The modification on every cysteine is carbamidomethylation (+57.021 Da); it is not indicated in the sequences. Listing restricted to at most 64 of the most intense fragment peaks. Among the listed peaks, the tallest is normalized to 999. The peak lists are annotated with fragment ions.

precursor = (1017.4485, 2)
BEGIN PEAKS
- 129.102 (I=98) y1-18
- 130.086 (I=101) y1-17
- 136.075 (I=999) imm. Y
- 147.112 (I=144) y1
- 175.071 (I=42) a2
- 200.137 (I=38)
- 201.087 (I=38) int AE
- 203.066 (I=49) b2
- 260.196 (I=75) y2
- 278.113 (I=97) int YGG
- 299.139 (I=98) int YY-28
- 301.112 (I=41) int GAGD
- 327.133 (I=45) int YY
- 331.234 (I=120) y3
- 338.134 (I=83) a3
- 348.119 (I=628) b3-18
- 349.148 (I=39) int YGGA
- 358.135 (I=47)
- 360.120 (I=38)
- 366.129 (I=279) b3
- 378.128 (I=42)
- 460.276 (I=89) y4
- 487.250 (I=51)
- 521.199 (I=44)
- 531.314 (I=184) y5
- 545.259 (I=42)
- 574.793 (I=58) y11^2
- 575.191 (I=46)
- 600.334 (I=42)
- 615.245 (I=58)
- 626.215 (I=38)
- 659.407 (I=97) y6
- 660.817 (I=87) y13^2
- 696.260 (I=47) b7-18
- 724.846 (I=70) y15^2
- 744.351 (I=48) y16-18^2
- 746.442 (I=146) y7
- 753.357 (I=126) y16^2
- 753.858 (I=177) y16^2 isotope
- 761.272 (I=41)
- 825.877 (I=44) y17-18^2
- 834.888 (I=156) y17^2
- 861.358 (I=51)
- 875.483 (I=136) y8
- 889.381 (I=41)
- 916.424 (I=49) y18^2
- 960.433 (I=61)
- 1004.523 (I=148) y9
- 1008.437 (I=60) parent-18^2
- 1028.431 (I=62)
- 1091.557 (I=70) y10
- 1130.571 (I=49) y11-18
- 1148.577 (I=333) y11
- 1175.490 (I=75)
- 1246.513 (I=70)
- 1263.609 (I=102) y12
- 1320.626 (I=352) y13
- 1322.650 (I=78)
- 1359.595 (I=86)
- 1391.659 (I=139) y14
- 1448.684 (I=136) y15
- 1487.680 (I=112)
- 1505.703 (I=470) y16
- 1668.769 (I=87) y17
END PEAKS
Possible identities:
#1 DSYYGGAGDGSEESKAEALK (99%)
PTMs: none; Precursor mass error: -1.8 ppm; Backbone bonds with an ion: 18 of 19; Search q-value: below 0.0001; Measured neutral mass: 2032.882 Da; Stretches of unproven order: D1-S2

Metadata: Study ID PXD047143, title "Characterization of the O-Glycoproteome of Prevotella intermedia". Species: Prevotella intermedia ATCC 25611 = DSM 20706. Conditions of this sample: strain: ATCC 25611. Proteolytic enzyme: trypsin. Instrument of acquisition: Orbitrap Fusion Lumos.